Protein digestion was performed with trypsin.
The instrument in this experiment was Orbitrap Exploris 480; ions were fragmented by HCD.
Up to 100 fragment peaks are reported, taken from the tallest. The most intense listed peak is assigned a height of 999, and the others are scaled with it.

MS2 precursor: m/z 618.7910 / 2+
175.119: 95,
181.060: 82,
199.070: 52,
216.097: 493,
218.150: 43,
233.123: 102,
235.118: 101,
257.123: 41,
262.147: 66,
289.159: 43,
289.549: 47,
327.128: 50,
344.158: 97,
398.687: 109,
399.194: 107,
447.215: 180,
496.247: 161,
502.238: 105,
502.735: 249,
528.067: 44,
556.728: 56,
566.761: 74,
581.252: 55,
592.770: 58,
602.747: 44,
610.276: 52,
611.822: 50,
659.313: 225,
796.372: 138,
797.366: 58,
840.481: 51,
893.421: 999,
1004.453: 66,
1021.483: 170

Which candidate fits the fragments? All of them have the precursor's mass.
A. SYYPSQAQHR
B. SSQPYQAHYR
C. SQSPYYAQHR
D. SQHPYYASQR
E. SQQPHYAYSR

E, that is, SQQPHYAYSR.

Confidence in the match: high
Peak annotations: 175.119 y1+, 262.147 y2+, 496.247 y4+, 659.313 y5+, 796.372 y6+, 398.687 y6++, 893.421 y7+, 447.215 y7++, 1021.483 y8+, 216.097 b2+, 344.158 b3+, 1004.453 y8-NH3+, 502.238 y8-H2O++, 502.735 y8-NH3++, 566.761 y9-NH3++, 199.070 b2-NH3+, 327.128 b3-NH3+, 610.276 parent-NH3++, 235.118 int(PH), 257.123 int(QQ)